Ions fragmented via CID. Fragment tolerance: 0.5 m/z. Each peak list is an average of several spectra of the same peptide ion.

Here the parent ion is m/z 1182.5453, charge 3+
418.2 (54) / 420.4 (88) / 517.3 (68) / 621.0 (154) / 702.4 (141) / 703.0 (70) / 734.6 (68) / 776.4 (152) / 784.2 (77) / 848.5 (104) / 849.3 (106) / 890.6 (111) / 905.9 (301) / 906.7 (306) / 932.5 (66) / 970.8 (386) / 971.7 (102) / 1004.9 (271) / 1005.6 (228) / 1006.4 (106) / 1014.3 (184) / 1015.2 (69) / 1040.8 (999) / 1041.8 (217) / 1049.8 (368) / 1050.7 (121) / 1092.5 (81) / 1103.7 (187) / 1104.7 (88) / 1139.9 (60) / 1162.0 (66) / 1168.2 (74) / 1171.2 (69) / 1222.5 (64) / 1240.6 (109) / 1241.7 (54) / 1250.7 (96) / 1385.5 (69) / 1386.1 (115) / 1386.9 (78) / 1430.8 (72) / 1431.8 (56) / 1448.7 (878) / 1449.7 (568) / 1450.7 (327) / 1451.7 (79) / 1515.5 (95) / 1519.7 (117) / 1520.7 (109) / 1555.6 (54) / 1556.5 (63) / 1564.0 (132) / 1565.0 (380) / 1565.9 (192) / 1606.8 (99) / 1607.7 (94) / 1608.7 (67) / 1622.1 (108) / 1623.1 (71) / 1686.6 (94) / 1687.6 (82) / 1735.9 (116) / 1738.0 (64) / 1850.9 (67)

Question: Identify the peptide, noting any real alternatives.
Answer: [+304.2054]-DATAAGVNVHYYEDESAPTGTC[+57.0215]GVC[+57.0215]VVGGER - 0.99

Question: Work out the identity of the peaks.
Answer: 418.2 (y4) | 420.4 (b1) | 517.3 (y5) | 621.0 (b10^2+) | 702.4 (b11^2+) | 734.6 (b5) | 776.4 (y7) | 784.2 (b12^2+) | 848.5 (b13^2+ or y23^3+) | 890.6 (b7) | 905.9 (b14^2+) | 932.5 (y9) | 970.8 (b15^2+) | 1014.3 (b16^2+) | 1040.8 (b17-H2O^2+) | 1049.8 (b17^2+) | 1092.5 (y10) | 1103.7 (b9) | 1104.7 (b9 M+1) | 1168.2 (b20-H2O^2+) | 1240.6 (b10) | 1241.7 (b10 M+1) | 1250.7 (y12) | 1386.1 (b24^2+) | 1430.8 (y14-H2O) | 1431.8 (y14-H2O M+1) | 1448.7 (y14) | 1449.7 (y14 M+1) | 1515.5 (b26^2+) | 1519.7 (y15) | 1520.7 (y15 M+1) | 1564.0 (y30^2+) | 1565.0 (b27^2+) | 1606.8 (y16) | 1607.7 (y16 M+1) | 1622.1 (b29^2+) | 1686.6 (b30^2+) | 1735.9 (y17) | 1850.9 (y18)

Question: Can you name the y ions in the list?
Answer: y4, y5, y7, y9, y10, y12, y14, y15, y16, y17, y18 and y30.